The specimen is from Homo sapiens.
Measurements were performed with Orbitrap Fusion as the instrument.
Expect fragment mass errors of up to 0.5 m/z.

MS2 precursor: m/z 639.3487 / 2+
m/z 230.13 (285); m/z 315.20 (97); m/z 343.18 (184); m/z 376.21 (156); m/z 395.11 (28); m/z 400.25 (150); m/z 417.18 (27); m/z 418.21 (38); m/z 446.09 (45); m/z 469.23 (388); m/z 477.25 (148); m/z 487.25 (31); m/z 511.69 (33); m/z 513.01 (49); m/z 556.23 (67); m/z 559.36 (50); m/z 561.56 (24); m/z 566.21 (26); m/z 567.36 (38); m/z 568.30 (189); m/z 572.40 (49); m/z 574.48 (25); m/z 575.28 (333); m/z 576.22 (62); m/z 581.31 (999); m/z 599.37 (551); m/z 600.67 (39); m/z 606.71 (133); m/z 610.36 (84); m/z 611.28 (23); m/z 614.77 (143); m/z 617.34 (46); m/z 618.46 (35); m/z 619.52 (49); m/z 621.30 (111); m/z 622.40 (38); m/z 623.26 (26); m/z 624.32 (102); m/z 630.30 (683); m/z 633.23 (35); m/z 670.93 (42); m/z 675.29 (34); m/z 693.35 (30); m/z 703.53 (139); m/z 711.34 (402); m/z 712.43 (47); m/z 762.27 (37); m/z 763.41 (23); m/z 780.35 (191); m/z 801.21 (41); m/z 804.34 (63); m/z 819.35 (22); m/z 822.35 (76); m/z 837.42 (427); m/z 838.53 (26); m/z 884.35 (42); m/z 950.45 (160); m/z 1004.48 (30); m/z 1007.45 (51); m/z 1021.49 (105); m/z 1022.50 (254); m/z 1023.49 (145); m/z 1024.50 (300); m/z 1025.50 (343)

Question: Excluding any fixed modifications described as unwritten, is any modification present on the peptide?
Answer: Yes, list a TMT 6/10/11-plex tag on the N-terminus, phosphorylation on S3 and a TMT 6/10/11-plex tag on K7.

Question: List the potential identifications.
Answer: [+229.1629]-LGS[+79.9663]SFTK[+229.1629]
Posterior probability: 0.85
Runners-up: [+229.1629]-LGSS[+79.9663]FTK[+229.1629] (prob. 0.15)

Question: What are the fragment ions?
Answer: 315.20: a1; 343.18: b1; 376.21: y1; 400.25: b2; 469.23: b3-H3PO4; 477.25: y2; 556.23: b4-H3PO4; 567.36: b3; 624.32: y3; 630.30: prec-H2O^2+; 693.35: y4-H2O; 711.34: y4; 712.43: y4 isotope; 780.35: y5-H3PO4; 801.21: b5; 804.34: b6-H3PO4; 837.42: y6-H3PO4; 838.53: y6-H3PO4 isotope; 884.35: b6-H2O

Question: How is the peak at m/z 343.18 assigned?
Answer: That's b1 at m/z 343.18, in other words the first residue (L), charge 1+.